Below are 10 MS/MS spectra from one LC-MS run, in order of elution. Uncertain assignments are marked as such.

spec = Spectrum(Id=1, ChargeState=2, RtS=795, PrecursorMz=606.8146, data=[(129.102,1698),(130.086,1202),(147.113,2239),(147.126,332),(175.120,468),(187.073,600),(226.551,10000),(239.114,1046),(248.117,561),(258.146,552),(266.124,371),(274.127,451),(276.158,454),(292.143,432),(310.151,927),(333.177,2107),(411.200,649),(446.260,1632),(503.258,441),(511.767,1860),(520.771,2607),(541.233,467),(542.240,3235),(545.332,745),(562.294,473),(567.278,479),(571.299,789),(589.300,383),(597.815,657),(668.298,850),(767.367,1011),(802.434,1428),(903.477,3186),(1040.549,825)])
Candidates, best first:
* ATHTQEVLGEK [0.99]
Order not fixed by the main ion series: Q5-E6
Identified fragments:
* 903.477 = y8
* 520.771 = y9++
* 147.113 = y1
* 333.177 = y3
* 511.767 = y9-H2O++
* 129.102 = y1-H2O
* 446.260 = y4
* 802.434 = y7
* 130.086 = y1-NH3
* 239.114 = int. TH
* 767.367 = b7
* 310.151 = b3
* 668.298 = b6
* 1040.549 = y9
* 571.299 = y10++
* 545.332 = y5
* 597.815 = precursor-H2O++
* 411.200 = b4
* 187.073 = int. GE
* 258.146 = y2-H2O
* 562.294 = y10-H2O++
* 276.158 = y2
* 292.143 = b3-H2O

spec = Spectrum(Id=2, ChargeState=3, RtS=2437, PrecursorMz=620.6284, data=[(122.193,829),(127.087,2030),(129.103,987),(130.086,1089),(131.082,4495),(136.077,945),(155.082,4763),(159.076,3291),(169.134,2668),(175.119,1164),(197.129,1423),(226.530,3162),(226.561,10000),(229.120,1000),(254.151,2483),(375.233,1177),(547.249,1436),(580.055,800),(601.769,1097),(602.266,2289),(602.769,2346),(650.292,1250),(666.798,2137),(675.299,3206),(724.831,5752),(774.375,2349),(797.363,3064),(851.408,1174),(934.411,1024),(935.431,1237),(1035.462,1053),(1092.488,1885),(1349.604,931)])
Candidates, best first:
* SAGPVVEQGTHFC(cam)DLSR [0.99]
Order not fixed by the main ion series: S1-A2, G3-P4, E7-Q8, C13-D14, L15-S16
Identified fragments:
* 724.831 = y12++
* 155.082 = int. GP
* 131.082 = a2
* 159.076 = b2
* 675.299 = y11++
* 797.363 = y6
* 169.134 = int. PV-CO
* 254.151 = int. GPV
* 774.375 = y13++
* 602.769 = y10-NH3++ iso1
* 602.266 = y10-NH3++
* 666.798 = y11-NH3++
* 127.087 = int. GP-CO
* 1092.488 = y9
* 197.129 = int. PV
* 650.292 = y5
* 375.233 = y3
* 851.408 = y15++
* 175.119 = y1
* 601.769 = y10-H2O++
* 1035.462 = y8
* 934.411 = y7
* 229.120 = int. VE
* 1349.604 = y11

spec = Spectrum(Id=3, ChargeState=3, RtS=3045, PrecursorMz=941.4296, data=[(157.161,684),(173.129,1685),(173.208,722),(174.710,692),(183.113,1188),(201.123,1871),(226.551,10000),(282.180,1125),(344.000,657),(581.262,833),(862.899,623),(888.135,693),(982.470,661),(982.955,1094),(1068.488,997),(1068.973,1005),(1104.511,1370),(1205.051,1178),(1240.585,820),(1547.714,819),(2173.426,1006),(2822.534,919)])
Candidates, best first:
* VTVDNSAGDTDSLGHNTDGFDVSASNVK [0.60]
Identified fragments:
* 201.123 = b2
* 173.129 = a2
* 183.113 = b2-H2O
* 282.180 = b3-H2O
* 1068.488 = y21++
* 1547.714 = y15
* 982.470 = y19++

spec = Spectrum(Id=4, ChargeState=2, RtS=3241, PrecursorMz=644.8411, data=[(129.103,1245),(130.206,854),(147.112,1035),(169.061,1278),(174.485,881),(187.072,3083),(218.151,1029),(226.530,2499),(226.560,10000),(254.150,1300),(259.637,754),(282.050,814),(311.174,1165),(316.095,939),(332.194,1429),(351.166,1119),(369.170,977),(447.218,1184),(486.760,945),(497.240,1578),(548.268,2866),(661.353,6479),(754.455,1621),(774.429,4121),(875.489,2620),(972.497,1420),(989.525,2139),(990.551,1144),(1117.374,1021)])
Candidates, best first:
* EGLNTILTDNAK [0.99]
Order not fixed by the main ion series: E1-G2
Identified fragments:
* 661.353 = y6
* 774.429 = y7
* 187.072 = b2
* 548.268 = y5
* 875.489 = y8
* 989.525 = y9
* 497.240 = b5-H2O
* 332.194 = y3
* 972.497 = y9-NH3
* 169.061 = b2-H2O
* 129.103 = y1-H2O
* 447.218 = y4
* 147.112 = y1
* 218.151 = y2
* 486.760 = y9-NH3++

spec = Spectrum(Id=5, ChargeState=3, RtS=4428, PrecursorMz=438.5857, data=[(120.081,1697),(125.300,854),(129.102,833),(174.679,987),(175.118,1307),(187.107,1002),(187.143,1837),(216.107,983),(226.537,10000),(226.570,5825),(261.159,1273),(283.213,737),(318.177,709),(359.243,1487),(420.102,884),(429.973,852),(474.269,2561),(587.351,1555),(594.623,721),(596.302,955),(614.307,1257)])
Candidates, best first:
* EKALGDILDALR [0.90]
Order not fixed by the main ion series: E1-D6, A10-L11
Identified fragments:
* 474.269 = y4
* 587.351 = y5
* 359.243 = y3
* 175.118 = y1
* 614.307 = b6
* 596.302 = b6-H2O

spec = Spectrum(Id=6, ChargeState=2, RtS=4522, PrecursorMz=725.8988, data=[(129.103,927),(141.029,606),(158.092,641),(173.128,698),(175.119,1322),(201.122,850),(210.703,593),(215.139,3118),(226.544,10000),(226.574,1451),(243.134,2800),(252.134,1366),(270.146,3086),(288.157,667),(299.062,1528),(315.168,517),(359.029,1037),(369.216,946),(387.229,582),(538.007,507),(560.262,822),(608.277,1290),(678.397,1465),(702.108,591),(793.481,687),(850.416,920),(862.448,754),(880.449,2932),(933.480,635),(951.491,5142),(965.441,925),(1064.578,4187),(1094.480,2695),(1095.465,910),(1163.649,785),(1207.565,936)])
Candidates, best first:
* VSTVIASDVFGSIR [0.90]
Order not fixed by the main ion series: V1-T3, S7-D8, V9-I13
Identified fragments:
* 951.491 = y9
* 1064.578 = y10
* 270.146 = b3-H2O
* 880.449 = y8
* 678.397 = y6
* 175.119 = y1
* 369.216 = b4-H2O
* 1163.649 = y11
* 862.448 = y8-H2O
* 288.157 = b3
* 158.092 = y1-NH3
* 933.480 = y9-H2O
* 387.229 = b4
Likely co-fragmented peptide: ELIEDLESMSQR (2+), giving b2 243.134, y7 850.416, y8 965.441, y9 1094.480, y10 1207.565

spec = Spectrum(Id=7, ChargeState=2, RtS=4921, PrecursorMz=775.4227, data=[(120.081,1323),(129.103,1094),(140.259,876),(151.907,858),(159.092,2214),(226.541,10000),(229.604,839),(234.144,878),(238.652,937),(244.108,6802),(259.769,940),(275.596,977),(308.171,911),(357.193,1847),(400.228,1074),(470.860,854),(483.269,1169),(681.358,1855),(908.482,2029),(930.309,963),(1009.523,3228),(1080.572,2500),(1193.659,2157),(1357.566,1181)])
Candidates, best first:
* WGILATGGIAQTFSK [0.99]
Order not fixed by the main ion series: W1-G2, G7-I9, A10-F13, S14-K15
Identified fragments:
* 244.108 = b2
* 1009.523 = y10
* 1080.572 = y11
* 159.092 = immonium W
* 1193.659 = y12
* 908.482 = y9
* 681.358 = y6
* 357.193 = b3
* 120.081 = immonium F
* 129.103 = y1-H2O
* 234.144 = y2

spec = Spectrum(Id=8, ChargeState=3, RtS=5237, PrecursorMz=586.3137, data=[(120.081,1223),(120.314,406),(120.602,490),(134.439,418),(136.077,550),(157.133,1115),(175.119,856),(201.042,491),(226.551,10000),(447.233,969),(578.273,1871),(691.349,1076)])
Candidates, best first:
* ALENELSPLVIMASNR [0.90]
Order not fixed by the main ion series: A1-V10, A13-N15
Identified fragments:
* 578.273 = y5
* 157.133 = a2
* 691.349 = y6
* 447.233 = y4
* 175.119 = y1

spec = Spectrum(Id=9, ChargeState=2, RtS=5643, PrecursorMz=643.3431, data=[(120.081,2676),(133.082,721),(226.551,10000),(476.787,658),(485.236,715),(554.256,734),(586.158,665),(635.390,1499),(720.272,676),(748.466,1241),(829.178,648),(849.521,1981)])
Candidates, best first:
* DSSFTLYALIR [0.90]
Order not fixed by the main ion series: D1-F4, Y7-R11
Identified fragments:
* 120.081 = immonium F
* 849.521 = y7
* 635.390 = y5
* 748.466 = y6

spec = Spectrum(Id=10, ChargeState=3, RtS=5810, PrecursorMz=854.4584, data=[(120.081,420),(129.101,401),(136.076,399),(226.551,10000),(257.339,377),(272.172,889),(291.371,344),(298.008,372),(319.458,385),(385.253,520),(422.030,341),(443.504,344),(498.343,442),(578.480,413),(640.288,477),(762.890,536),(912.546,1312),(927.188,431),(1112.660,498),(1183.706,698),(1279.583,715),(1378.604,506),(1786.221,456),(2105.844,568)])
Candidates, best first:
* ANIEHLQSDAAEVASLDVSLLLPR [0.90]
Order not fixed by the main ion series: A1-E12, S15-L16, D17-L20, P23-R24
Identified fragments:
* 912.546 = y8
* 272.172 = y2
* 1279.583 = b12
* 1183.706 = y11
* 385.253 = y3
* 1112.660 = y10
* 640.288 = b12++
* 498.343 = y4

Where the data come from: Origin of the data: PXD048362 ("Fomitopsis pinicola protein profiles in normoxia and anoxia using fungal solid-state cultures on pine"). The sample material stems from Fomitopsis pinicola. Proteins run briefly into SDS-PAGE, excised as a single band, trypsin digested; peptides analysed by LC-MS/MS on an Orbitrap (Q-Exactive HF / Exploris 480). Digested with trypsin. MS used: Orbitrap Exploris 480.